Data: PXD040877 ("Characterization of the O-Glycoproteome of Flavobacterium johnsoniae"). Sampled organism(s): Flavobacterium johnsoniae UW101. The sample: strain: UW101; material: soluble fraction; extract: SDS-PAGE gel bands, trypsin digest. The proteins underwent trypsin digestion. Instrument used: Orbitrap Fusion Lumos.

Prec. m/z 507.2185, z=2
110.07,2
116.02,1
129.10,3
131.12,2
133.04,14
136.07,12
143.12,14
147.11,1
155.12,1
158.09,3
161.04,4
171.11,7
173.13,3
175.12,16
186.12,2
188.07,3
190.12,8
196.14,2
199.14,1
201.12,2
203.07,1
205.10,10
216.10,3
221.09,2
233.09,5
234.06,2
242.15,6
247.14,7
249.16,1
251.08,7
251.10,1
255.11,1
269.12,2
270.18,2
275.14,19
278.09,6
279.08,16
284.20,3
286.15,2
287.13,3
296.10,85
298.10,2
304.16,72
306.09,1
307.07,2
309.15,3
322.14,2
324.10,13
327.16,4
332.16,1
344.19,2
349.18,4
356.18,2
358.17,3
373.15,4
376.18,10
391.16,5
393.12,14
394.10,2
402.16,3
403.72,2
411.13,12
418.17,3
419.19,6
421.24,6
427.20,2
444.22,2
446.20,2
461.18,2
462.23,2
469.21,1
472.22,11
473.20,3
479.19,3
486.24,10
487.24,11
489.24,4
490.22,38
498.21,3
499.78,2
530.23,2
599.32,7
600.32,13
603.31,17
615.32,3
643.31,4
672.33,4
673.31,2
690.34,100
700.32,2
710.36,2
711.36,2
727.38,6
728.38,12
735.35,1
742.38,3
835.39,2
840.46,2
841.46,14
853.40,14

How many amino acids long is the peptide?
8 amino acid residues.

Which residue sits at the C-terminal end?
Arginine (R).

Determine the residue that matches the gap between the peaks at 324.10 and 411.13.
They sit 87.03 apart, and that matches serine (S) (residue mass 87.03).

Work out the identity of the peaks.
ion	m/z
a1	133.04
imm. Y	136.07
y1-NH3	158.09
int(SI-CO)	173.13
y1	175.12
int(SI)	201.12
int(YS-H2O)	233.09
int(YS)	251.10
y2-H2O	286.15
y2-NH3	287.13
a2	296.10
y2	304.16
b2-H2O	306.09
b2	324.10
b3-H2O	393.12
y3-NH3	402.16
b3	411.13
y3	419.19
y4-H2O	472.22
y4-NH3	473.20
y4	490.22
precursor-H2O 2+	498.21
y5	603.31
y6-H2O	672.33
y6-NH3	673.31
y6	690.34
y7-H2O	835.39
y7	853.40

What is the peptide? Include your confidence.
* C(cam)YSIADER (0.99)